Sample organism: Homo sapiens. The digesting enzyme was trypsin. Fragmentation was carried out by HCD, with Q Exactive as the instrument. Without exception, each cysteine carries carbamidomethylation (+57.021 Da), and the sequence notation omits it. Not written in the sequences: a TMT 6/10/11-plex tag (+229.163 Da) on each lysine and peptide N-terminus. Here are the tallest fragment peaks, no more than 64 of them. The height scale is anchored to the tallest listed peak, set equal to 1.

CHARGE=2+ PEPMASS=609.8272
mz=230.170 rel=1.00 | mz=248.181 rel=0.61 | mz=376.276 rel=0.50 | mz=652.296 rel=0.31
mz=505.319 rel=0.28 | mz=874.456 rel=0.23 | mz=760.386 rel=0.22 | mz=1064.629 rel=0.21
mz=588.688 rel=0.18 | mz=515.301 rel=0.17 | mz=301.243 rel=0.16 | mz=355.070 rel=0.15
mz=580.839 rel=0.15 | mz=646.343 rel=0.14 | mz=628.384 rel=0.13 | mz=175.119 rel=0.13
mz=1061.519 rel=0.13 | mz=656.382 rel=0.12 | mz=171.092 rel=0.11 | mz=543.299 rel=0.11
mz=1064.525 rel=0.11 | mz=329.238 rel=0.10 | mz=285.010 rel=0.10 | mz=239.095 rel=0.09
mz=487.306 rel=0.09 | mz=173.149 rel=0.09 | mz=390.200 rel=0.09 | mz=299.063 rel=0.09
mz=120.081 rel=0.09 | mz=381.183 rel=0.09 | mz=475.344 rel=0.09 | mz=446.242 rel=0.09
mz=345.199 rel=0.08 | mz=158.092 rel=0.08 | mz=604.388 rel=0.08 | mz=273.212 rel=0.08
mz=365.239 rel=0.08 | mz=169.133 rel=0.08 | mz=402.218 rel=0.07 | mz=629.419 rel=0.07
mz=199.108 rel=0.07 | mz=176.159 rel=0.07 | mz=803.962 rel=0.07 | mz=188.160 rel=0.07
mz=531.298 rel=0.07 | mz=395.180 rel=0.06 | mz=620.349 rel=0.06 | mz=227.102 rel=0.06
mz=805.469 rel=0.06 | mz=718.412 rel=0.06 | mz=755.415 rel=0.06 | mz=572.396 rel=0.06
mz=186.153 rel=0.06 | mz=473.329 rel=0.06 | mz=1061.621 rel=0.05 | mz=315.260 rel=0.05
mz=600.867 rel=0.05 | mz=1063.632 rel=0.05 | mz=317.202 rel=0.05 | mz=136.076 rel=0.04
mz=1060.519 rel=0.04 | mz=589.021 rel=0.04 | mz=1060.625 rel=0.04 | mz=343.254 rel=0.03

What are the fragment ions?
158.09,y1-17
175.12,y1
230.17,intact tag
317.20,a1
345.20,b1
402.22,b2
487.31,a3
515.30,b3
646.34,b4
760.39,b5
874.46,y8

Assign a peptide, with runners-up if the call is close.
- DGIMNLNGR: 0.99

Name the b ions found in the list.
b1, b2, b3, b4 and b5.

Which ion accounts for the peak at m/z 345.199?
m/z 345.199 is labelled b1, which refers to the first residue (D), charge 1+.

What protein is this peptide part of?
Transcription initiation factor IIA subunit 1 (GTF2A1, P52655), residues 355 to 363.